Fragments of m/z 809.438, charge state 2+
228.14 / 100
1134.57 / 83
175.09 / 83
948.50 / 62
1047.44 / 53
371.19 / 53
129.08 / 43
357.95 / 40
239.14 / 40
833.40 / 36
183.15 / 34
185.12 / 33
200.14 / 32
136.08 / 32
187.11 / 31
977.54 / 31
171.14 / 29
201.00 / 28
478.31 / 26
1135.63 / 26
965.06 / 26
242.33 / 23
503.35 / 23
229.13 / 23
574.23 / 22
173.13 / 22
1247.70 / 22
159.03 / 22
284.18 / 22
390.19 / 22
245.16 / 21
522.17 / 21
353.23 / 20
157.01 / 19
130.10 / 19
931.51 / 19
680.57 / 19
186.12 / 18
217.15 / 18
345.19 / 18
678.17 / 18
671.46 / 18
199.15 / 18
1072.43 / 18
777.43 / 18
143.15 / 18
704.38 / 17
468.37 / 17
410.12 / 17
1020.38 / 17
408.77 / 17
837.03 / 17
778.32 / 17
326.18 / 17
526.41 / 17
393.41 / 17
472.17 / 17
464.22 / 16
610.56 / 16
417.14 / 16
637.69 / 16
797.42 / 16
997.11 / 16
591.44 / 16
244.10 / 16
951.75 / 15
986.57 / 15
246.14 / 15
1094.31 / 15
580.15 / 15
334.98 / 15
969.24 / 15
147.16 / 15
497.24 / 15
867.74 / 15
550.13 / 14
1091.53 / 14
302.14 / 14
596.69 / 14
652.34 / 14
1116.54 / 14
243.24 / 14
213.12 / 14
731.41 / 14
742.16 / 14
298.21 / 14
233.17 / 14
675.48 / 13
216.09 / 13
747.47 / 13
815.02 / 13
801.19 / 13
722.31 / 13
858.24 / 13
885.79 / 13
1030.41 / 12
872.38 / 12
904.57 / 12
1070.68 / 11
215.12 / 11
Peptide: [+42.0106]-TLNLSVDELLTTTR (0.99)
Elemental formula: C69H120N18O26 | Backbone bonds with an ion: 9 of 13 | Residues the ladder does not order: T1-N3
Interpreted peaks:
mz,ion
175.09,y1
478.31,y4
591.44,y5
704.38,y6
833.40,y7
948.50,y8
1047.44,y9
1134.57,y10
1247.70,y11
371.19,b3
1116.54,y10-H2O
239.14,b2-H2O
353.23,b3-H2O
652.34,b6-H2O
1135.63,y10 iso1

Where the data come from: The sample originates from Mycolicibacterium smegmatis. The proteins underwent trypsin digestion. Analysis was carried out on Orbitrap Fusion. Low-resolution MS/MS; allow 0.5 m/z on fragment masses.